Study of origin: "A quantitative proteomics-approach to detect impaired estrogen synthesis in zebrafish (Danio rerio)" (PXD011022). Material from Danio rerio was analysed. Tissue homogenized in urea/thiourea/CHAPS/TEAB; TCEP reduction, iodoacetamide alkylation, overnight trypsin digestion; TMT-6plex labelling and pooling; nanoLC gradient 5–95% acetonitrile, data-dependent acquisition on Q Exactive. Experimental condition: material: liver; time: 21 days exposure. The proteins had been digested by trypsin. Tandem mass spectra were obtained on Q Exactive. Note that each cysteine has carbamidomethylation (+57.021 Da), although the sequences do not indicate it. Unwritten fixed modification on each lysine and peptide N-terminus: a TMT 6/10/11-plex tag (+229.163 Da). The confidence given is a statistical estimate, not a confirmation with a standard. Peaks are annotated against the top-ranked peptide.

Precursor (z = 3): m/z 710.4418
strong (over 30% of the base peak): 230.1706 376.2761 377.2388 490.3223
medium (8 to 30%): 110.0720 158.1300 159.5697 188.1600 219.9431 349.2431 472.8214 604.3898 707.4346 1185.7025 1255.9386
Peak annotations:
230.1706 tag ion
349.2431 a1
376.2761 y1
377.2388 b1
472.8214 b4++
490.3223 b2
604.3898 y3
1185.7025 y8
Interpretation: FLPKPIEEIVEK [good]
Modifications: only the fixed ones
Molecular formula: C93[13C]12H172N17[15N]3O25
Theoretical neutral mass: 2128.3116 Da
Intensity explained: 77%
Backbone bonds with an ion: 5 of 11
Source protein: Uncharacterized protein ces2b (ces2b, A0A8M9PZ17)
Residues: 1369-1380
Taxon: Danio rerio
Measured neutral mass: 2128.304 Da